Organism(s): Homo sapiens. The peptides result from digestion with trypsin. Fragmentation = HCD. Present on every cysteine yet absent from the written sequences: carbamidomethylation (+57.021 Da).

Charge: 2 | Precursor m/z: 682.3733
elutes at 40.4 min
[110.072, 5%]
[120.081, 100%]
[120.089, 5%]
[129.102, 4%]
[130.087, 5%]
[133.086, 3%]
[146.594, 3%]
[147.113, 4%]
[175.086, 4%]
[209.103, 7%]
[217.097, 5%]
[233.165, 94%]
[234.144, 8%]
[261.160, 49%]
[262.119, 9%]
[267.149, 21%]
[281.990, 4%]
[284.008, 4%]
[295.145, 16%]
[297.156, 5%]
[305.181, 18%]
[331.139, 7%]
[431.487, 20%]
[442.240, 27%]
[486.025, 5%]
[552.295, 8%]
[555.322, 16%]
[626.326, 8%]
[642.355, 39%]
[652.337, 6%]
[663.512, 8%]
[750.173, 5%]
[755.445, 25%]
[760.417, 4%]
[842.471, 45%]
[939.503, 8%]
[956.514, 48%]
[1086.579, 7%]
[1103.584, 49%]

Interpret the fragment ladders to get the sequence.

Neutral precursor mass: 1362.732 Da, from m/z 682.3733 at charge 2+.

y ions read from the C-terminal end; the starting point is water plus a proton (19.018):
y1 147.113: +128.095 = K
y2 234.144: +87.031 = S
y3 305.181: +71.037 = A
y4 442.240: +137.059 = H
y5 555.322: +113.082 = L/I
y6 642.355: +87.033 = S
y7 755.445: +113.090 = L/I
y8 842.471: +87.026 = S
y9 956.514: +114.043 = N
y10 1103.584: +147.070 = F
Gap from the last y ion to MH+: 260.16 = possibly F + L/I (order not shown)

Reading, N- to C-terminus: <gap 260.16>FNSLSLHASK (unresolved stretches are given as masses). Any L could be I.

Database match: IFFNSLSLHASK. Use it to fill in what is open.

260.16 = IF (calculated 260.152)
Peptide mass: 1362.730 Da (calculated).

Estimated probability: 0.99
Annotated peaks: imm F (120.081); a2 (233.165); y10 (1103.584); b2 (261.160); y9 (956.514); y8 (842.471); y6 (642.355); y4 (442.240); y7 (755.445); internal FF-CO (267.149); y3 (305.181); internal FF (295.145); y5 (555.322); internal FN (262.119); y2 (234.144); y10²⁺ (552.295); internal HA (209.103); imm H (110.072); y1-NH3 (130.087); y1 (147.113); y1-H2O (129.102)